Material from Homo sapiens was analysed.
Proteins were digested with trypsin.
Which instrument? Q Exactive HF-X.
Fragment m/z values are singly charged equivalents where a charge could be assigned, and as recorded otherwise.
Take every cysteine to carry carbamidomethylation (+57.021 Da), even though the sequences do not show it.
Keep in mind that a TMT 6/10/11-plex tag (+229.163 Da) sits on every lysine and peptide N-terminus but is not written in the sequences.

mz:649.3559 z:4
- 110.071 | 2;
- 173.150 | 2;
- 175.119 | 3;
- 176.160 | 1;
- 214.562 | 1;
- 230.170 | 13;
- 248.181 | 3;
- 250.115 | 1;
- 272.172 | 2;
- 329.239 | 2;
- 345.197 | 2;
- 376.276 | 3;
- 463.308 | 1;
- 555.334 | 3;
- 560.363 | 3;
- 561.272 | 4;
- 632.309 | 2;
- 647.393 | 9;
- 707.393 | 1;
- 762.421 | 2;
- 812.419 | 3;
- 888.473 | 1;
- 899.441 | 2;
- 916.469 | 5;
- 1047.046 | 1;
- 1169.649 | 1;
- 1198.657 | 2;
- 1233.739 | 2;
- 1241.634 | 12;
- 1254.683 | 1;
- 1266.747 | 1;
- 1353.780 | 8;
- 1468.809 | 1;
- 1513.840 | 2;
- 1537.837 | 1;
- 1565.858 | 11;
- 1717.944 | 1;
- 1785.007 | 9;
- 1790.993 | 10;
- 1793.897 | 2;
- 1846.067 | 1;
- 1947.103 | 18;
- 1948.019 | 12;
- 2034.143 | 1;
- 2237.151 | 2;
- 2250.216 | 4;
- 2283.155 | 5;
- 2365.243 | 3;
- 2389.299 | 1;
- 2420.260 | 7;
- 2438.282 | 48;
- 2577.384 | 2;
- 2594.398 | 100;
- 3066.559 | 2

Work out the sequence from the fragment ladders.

Taking the precursor at m/z 649.3559 with its charge of 4+, we get a neutral mass of 2593.394 Da.

y series, reading in from the C-terminus, initial value water plus a proton (19.018):
y1 376.276: +357.258 = K(+229.16)
y2 463.308: +87.032 = S
y3 560.363: +97.055 = P
y4 647.393: +87.030 = S
y5 762.421: +115.028 = D
y7 1266.747: +504.326 = a gap, perhaps F + K(+229.16)
y8 1353.780: +87.033 = S
y9 1468.809: +115.029 = D
y10 1565.858: +97.049 = P
y ion 2034.143: +468.285 = an unassigned stretch
y ion 2250.216: +216.073 = a gap, perhaps D + T, or E + S
What remains between the final y ion and the whole peptide (MH+)? 344.19 = D with the terminal +229.16

The b-ion series, read from the N-terminus, with a start of 1.007 (one proton):
b1 345.197: +344.190 = D with the terminal +229.16
b3 561.272: +216.075 = a gap, perhaps D + T, or E + S
b4 632.309: +71.037 = A
b6 916.469: +284.160 = a gap, perhaps Q + R
b ion 1241.634: +325.165 = an unassigned stretch
b ion 1948.019: +706.385 = an unassigned stretch

Given the precursor mass, the b ion at 916.469 and the y ion at 1565.858 break bonds that are 113.08 apart: L/I

Reading, N- to C-terminus: D{216.075}A{284.160}LPDS{504.326}DSPSK (unresolved stretches are given as masses). I and L are not distinguished.

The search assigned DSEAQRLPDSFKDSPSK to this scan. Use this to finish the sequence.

216.075 = SE (calculated 216.075)
284.160 = QR (calculated 284.160)
504.326 = FK(tmt) (calculated 504.326)
Its calculated mass is 2593.396 Da, and the precursor gives 2593.394.

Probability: 99%
Annotation: 230.170 = tag ion, 272.172 = y3-NH3++, 345.197 = b1, 376.276 = y1, 463.308 = y2, 560.363 = y3, 561.272 = b3, 632.309 = b4, 647.393 = y4, 707.393 = DSFK internal, 762.421 = y5, 888.473 = a6, 899.441 = b6-NH3, 916.469 = b6, 1241.634 = b9, 1266.747 = y7, 1353.780 = y8, 1468.809 = y9, 1565.858 = y10, 1948.019 = b13, 2034.143 = y14, 2250.216 = y16, 2594.398 = parent